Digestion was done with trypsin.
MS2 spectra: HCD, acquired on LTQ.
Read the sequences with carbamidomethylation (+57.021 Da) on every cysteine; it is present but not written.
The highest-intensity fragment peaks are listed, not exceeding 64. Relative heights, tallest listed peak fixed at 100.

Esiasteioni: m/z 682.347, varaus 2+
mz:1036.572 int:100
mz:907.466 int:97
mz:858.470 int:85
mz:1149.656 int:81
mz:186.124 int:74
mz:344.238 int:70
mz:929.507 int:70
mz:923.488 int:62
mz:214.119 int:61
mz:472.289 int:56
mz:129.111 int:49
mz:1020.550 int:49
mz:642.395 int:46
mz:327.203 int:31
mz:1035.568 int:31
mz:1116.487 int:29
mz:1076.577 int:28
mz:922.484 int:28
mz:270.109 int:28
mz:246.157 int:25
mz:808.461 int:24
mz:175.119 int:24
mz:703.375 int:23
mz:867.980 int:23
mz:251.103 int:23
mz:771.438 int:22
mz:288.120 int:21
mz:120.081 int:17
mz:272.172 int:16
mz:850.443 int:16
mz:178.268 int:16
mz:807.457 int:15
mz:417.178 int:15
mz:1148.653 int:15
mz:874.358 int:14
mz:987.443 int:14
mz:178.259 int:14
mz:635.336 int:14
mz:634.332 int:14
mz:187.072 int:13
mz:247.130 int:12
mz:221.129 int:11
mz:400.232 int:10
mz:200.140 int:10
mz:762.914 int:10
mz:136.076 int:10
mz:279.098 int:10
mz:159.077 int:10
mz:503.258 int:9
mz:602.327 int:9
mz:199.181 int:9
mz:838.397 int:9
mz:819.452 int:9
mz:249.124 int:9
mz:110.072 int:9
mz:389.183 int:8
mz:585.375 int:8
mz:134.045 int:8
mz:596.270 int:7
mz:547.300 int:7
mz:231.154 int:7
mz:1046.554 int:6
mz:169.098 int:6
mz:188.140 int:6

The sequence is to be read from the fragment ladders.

The precursor ion (m/z 682.347, charge 2+) has a neutral mass of 1362.679 Da.

The y-ion series, read from the C-terminus, with a start of 19.018 (water plus a proton):
y1 175.119: +156.101 = R
y? 472.289: +297.170 = a stretch of undetermined residues
y? 585.375: +113.086 = L/I
y? 642.395: +57.020 = G
y? 771.438: +129.043 = E
y? 858.470: +87.032 = S
y? 929.507: +71.037 = A
y? 1076.577: +147.070 = F
MH+ minus the last y ion: 287.11 = possibly T + W

b series from the N-terminal end, starting value H+ (1.007):
b? 187.072: +186.065 = possibly W, or A + D, or E + G
b? 288.120: +101.048 = T

That gives [186.065 Da]TFASEGL[297.170 Da]R; these steps do not settle the rest. Leu and Ile weigh the same, so both are written L.

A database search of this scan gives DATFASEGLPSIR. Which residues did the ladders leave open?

Gap 186.065 -> DA (186.064)
Gap 297.170 -> PSI (297.169)
Its calculated mass is 1362.678 Da, and the precursor gives 1362.679.

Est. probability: 99%
Assigned peaks:
- immonium F, 120.08
- a2, 159.08
- y1, 175.12
- b2, 187.07
- b3-H2O, 270.11
- b3, 288.12
- b4-H2O, 417.18
- y4, 472.29
- y5, 585.38
- y6, 642.40
- y7, 771.44
- y8, 858.47
- y9, 929.51
- y10, 1076.58